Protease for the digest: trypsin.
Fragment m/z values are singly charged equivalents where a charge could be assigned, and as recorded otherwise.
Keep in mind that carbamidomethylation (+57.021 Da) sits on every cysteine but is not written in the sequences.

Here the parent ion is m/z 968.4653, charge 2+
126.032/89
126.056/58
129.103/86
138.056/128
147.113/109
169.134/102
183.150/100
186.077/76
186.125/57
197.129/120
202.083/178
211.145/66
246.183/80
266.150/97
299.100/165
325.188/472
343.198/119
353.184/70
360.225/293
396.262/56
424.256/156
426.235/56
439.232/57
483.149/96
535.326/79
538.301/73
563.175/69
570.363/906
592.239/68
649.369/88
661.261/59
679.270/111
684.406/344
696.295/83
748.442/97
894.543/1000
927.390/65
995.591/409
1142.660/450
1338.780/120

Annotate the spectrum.
894.54 y8, 570.36 y5, 325.19 internal PIN, 1142.66 y10, 995.59 y9, 684.41 y6, 360.23 y3, 202.08 b2, 299.10 b3-NH3, 424.26 internal PINV, 197.13 internal PV, 1338.78 y12, 343.20 y3-NH3, 147.11 y1, 169.13 internal PV-CO, 183.15 internal PI-CO, 649.37 internal PINPIN, 129.10 y1-H2O, 696.30 b7-H3PO4, 246.18 y2, 535.33 internal PINPI, 211.15 internal PI, 439.23 internal NPIN, 426.24 internal TPIN

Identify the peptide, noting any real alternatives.
SNNDS[+79.9663]PVFTPINPINVK (0.99)

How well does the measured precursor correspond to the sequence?
m/z calculated: 968.4642. Resulting error: +1.1 ppm.

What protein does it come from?
Histone-lysine N-methyltransferase 2C-like (A0A913YP53), residues 3930 to 3946; number of other genes with the same peptide: 3.